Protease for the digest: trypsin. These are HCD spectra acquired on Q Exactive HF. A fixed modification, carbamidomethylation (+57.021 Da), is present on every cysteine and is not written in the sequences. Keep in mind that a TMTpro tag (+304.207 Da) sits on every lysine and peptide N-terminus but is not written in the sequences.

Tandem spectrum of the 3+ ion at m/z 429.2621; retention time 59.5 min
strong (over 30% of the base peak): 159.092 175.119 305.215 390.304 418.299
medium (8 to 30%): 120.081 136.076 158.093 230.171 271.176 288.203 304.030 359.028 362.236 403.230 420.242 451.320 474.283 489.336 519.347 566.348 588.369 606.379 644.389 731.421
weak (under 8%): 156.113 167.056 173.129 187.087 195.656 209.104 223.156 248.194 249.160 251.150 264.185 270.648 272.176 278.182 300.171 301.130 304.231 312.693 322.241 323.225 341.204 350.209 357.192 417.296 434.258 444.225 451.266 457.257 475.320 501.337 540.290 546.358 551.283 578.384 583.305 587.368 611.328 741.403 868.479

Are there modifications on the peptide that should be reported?
No reportable modification.

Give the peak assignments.
- y1-NH3, 158.093
- Imm-W, 159.092
- y1, 175.119
- y2-NH3, 271.176
- internal LW-CO, 272.176
- b2++, 278.182
- y2, 288.203
- internal LW, 300.171
- whole tag, 305.215
- b3-H2O++, 312.693
- b4-H2O++, 341.204
- b4++, 350.209
- internal GLW, 357.192
- a1, 390.304
- b1, 418.299
- internal SGLW, 444.225
- y3-NH3, 457.257
- y3, 474.283
- y4, 587.368
- y5, 644.389
- y6, 731.421
- y7, 868.479

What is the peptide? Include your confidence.
LHSGLWLR, probability 0.99

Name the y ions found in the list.
y1, y2, y3, y4, y5, y6 and y7.

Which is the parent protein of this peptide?
Large ribosomal subunit protein bL35m (Mrpl35, A6IA89), residues 117 to 124.

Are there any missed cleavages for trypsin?
Count: 0.

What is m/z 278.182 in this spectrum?
The annotation at m/z 278.182 is b2++, which stands for the first 2 residues (LH), charge 2+.